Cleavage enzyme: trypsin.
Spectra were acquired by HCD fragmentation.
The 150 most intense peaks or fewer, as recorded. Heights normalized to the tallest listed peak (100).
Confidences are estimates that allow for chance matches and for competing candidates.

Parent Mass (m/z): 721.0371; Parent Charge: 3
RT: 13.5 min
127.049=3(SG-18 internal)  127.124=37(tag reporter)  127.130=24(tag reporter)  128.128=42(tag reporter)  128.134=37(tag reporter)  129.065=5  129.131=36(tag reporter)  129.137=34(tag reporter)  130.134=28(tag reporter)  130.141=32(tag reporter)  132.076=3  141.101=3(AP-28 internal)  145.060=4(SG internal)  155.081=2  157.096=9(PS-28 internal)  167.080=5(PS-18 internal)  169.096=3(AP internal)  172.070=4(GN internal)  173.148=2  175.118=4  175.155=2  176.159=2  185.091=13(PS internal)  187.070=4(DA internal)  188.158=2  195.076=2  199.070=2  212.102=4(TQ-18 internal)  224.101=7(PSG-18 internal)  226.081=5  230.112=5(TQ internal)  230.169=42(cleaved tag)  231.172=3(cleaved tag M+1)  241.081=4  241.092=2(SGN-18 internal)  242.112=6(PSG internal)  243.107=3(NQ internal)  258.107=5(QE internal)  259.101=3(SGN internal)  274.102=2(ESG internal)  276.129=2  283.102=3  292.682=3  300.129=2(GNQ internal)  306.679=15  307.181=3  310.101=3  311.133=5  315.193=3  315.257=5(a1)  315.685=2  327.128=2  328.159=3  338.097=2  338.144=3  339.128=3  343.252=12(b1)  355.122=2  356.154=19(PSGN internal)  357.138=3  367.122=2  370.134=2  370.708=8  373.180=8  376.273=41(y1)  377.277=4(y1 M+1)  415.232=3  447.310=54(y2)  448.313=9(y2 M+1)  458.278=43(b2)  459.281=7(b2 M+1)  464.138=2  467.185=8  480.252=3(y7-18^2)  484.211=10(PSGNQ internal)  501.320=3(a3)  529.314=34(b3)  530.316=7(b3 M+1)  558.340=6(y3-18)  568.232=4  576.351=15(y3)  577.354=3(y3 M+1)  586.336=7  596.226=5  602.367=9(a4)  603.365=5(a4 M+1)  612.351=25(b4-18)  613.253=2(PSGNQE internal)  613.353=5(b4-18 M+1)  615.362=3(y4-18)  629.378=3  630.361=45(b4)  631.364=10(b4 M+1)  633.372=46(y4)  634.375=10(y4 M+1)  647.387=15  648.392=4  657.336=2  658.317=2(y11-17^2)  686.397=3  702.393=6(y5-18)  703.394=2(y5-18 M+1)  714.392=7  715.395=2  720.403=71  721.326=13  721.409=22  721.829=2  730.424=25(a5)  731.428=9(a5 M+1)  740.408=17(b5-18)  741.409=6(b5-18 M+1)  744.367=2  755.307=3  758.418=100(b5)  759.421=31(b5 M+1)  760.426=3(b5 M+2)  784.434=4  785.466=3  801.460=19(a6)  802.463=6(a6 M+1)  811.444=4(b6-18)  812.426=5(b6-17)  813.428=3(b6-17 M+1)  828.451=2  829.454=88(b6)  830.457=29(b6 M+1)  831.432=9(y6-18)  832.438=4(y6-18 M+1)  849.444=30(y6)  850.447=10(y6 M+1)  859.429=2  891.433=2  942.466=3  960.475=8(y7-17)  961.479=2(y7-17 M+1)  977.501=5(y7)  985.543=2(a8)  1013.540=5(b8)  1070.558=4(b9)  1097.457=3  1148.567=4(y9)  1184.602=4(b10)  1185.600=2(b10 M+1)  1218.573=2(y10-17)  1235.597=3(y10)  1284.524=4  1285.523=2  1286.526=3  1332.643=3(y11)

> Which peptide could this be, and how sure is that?
(tmt)-LDATQAPSGNQESGEAK(tmt)
Chance of being right: 99%